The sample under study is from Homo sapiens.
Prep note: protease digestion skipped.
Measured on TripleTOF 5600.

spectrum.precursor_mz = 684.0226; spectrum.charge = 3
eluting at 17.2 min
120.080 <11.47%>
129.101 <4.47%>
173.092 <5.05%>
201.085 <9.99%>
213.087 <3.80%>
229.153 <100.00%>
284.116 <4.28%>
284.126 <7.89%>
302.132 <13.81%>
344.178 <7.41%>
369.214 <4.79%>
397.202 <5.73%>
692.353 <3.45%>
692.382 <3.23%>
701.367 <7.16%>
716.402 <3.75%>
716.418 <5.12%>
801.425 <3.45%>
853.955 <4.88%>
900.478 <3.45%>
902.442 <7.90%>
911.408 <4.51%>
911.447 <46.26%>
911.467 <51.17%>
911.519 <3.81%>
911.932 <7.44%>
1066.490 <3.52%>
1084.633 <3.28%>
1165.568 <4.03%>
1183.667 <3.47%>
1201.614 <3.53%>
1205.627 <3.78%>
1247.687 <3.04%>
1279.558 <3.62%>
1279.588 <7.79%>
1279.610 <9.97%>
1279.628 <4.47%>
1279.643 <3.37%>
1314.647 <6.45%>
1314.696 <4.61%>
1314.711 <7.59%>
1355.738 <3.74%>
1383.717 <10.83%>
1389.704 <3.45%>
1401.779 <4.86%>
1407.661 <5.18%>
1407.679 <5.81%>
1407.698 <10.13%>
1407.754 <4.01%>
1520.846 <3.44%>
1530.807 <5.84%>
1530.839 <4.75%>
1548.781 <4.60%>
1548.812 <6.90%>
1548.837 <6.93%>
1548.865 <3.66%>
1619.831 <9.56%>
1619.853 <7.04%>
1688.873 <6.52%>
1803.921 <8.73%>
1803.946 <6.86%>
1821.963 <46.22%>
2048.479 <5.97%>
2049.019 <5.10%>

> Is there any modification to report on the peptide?
No, none.

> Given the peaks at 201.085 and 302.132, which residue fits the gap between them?
The two peaks differ by 101.047; this matches threonine (T), residue mass 101.048.

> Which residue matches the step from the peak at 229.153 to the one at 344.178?
The two peaks differ by 115.025; this matches aspartate (D), residue mass 115.027.

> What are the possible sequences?
AETIKNVRTATESFASDPI
Probability correct: 0.99

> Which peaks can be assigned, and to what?
y2+ 229.153, b17++ 911.447, b3+ 302.132, immonium F 120.080, b13-H2O+ 1383.717, b2+ 201.085, b15+ 1619.831, b17-H2O+ 1803.921, b17-H2O++ 902.442, b3-H2O+ 284.126, y3+ 344.178, b13++ 701.367, b14+ 1548.812, b16-H2O+ 1688.873, b14-H2O+ 1530.807, b4-H2O+ 397.202, a2+ 173.092, b16++ 853.955, b12+ 1314.696, internal DP 213.087, b13-H2O++ 692.353, b15-H2O++ 801.425, b10+ 1084.633

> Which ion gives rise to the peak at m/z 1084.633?
m/z 1084.633 is identified as b10+, representing the first 10 residues (AETIKNVRTA), charge 1+.